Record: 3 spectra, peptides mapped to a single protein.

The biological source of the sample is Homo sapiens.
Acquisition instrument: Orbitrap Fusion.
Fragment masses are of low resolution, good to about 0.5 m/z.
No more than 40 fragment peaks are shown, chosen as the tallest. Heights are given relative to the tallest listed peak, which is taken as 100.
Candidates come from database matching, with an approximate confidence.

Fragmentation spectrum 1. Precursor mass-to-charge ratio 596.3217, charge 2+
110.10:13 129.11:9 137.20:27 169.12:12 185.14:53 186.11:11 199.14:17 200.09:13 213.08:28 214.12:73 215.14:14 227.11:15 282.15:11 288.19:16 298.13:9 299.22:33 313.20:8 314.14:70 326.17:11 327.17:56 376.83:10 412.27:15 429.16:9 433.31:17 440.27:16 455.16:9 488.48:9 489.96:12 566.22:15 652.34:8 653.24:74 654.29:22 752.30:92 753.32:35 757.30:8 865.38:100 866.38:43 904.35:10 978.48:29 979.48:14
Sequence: GGVILVSHDER(+10.01)
Confidence: 99%
Explained peaks: 110.10 imm(H); 185.14 y1; 214.12 b3; 299.22 a4; 314.14 y2; 327.17 b4; 376.83 y6++; 429.16 y3; 433.31 y7++; 440.27 b5; 489.96 y8++; 566.22 y4; 653.24 y5; 654.29 y5 M+1; 752.30 y6; 753.32 y6 M+1; 865.38 y7; 866.38 y7 M+1; 978.48 y8; 979.48 y8 M+1

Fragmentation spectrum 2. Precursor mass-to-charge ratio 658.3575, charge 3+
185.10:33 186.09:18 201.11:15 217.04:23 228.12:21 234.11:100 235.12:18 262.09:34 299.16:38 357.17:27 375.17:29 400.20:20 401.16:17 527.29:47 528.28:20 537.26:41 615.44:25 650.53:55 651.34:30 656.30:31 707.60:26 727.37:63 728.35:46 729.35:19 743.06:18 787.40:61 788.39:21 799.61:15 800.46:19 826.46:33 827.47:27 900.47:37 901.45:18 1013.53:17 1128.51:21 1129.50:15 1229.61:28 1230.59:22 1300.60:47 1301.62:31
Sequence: NFLNAIATDIIHLHSQR(+10.01)
Confidence: 99%
Explained peaks: 185.10 y1; 201.11 y3++; 234.11 a2; 262.09 b2; 357.17 b3-H2O; 375.17 b3; 400.20 y3; 537.26 y4; 615.44 y10++; 650.53 y11++ or y5; 656.30 b6-NH3; 707.60 y12++; 727.37 b7-NH3; 743.06 y13++; 787.40 y6; 788.39 y6 M+1; 900.47 y7; 901.45 y7 M+1; 1013.53 y8; 1128.51 y9; 1129.50 y9 M+1; 1229.61 y10; 1230.59 y10 M+1; 1300.60 y11; 1301.62 y11 M+1

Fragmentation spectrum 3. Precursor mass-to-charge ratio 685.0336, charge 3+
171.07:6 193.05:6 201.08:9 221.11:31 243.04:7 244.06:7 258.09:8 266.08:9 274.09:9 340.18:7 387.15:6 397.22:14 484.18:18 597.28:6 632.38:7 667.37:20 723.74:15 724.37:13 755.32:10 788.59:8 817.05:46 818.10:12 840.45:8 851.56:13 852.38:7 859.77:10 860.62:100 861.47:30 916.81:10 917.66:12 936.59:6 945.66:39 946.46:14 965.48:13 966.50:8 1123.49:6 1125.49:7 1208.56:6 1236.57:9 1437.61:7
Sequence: YGISGELAMR(+10.01)PLASLSGGQK(+8.01)
Confidence: 99%
Explained peaks: 171.07 y3++; 193.05 a2; 221.11 b2; 243.04 y5++; 266.08 y2-NH3; 340.18 y3; 397.22 y4; 484.18 y5; 597.28 y6; 667.37 y13++; 723.74 y14++; 755.32 y8; 788.59 y15++; 817.05 y16++; 851.56 y17-H2O++ or y9-NH3; 860.62 y17++; 916.81 y18++; 936.59 y19-H2O++; 945.66 y19++; 965.48 y10; 966.50 y10 M+1

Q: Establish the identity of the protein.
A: ATP-binding cassette sub-family F member 3 (ABCF3, Q9NUQ8).

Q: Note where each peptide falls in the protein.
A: NFLNAIATDIIHLHSQR (385-401), YGISGELAMRPLASLSGGQK (597-616), GGVILVSHDER (658-668).

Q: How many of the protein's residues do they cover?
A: The peptides include 48 of the 709 residues of the protein (7%).